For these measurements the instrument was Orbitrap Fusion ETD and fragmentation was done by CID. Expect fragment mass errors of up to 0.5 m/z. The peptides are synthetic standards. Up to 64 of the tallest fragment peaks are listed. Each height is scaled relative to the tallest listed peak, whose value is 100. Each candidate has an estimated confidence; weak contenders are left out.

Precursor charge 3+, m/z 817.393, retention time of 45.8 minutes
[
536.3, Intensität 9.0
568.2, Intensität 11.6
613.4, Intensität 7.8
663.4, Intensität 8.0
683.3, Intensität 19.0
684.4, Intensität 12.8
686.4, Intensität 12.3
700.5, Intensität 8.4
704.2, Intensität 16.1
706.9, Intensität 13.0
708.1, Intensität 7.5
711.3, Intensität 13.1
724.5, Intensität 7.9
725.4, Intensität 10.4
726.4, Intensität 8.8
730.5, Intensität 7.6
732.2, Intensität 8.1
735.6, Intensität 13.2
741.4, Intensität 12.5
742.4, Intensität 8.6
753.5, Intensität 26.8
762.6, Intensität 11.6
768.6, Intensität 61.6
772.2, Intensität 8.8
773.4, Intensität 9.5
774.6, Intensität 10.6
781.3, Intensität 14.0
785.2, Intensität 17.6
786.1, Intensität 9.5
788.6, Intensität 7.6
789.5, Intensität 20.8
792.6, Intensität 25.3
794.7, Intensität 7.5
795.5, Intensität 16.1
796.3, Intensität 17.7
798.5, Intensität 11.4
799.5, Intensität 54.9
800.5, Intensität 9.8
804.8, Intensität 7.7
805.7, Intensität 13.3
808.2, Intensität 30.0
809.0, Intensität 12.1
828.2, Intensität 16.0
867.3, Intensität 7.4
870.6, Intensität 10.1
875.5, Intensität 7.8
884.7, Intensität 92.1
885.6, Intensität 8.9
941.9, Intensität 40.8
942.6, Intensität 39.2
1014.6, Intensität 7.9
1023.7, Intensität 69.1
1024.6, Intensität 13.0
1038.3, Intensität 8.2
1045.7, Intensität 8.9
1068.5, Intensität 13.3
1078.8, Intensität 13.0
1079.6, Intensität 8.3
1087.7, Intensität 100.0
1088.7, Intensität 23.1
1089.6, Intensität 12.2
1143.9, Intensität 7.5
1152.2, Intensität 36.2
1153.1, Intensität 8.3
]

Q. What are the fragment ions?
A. 568.2 y4, 683.3 y5 +D, 796.3 y6 +L, 867.3 y7 +A, 1038.3 y9 +GN, 870.6 y15^2+, 711.3 b6, 1068.5 b9 +PFL, 663.4 b11^2+ +KE, 706.9 b12^2+ +S, 735.6 b13^2+ +G, 792.6 b14^2+ +N, 884.7 b16^2+ +AL, 941.9 b17^2+ +D, 1023.7 b18^2+ +Y, 1087.7 b19^2+ +Q, 1152.2 b20^2+ +E, 768.6 b20^3+, 875.5 b16-18^2+, 1014.6 b18-18^2+

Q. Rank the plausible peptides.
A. LHIDMTPFLKESGNALDYQEE (99%)

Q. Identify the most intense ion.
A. That's b19^2+ at m/z 1087.7, in other words the first 19 residues (LHIDMTPFLKESGNALDYQ), charge 2+.

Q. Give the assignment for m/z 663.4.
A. The signal at m/z 663.4 corresponds to b11^2+, namely the first 11 residues (LHIDMTPFLKE), charge 2+.